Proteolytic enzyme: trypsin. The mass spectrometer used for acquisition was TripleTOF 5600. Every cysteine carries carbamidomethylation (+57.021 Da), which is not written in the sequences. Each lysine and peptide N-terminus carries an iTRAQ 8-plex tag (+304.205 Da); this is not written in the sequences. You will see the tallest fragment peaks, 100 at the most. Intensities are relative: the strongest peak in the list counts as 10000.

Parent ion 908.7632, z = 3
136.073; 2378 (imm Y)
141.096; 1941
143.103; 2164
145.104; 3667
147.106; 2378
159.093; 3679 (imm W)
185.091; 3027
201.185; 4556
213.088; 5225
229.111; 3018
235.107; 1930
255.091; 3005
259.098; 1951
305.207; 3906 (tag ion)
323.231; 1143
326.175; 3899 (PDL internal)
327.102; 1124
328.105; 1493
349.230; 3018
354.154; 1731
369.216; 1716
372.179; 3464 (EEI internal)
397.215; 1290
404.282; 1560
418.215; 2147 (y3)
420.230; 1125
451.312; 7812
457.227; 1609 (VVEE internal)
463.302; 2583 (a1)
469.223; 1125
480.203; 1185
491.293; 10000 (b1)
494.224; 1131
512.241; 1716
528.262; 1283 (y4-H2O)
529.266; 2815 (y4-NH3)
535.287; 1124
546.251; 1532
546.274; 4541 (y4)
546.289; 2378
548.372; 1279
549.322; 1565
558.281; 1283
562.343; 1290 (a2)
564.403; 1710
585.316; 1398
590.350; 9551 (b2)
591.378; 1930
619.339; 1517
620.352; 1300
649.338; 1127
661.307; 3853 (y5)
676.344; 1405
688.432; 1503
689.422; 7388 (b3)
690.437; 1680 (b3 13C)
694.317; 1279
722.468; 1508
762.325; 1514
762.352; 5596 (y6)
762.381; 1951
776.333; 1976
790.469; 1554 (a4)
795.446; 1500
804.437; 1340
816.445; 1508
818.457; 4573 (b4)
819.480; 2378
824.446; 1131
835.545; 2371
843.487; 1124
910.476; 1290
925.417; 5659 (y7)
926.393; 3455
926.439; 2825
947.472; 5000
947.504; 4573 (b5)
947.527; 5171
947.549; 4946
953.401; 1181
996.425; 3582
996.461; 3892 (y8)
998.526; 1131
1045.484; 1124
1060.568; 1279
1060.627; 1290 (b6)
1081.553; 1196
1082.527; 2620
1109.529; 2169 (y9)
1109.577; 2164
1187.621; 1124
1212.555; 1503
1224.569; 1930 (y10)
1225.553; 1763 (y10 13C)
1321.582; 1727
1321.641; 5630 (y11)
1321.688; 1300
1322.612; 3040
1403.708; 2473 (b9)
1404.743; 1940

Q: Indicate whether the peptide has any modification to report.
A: The answer is no.

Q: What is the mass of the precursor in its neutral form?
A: First m/z − 1.00728, then × 3: 2723.268 Da.

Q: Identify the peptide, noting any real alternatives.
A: WVVEEINNDPDLAYTDQWGR
Match confidence: 99%
Runners-up: -

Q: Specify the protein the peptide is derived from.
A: Beta-amylase (Ahy_B05g075689, A0A444Z1U4), residues 216 to 235.

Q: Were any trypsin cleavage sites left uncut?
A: The peptide contains none.

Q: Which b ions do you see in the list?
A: b1, b2, b3, b4, b5, b6 and b9.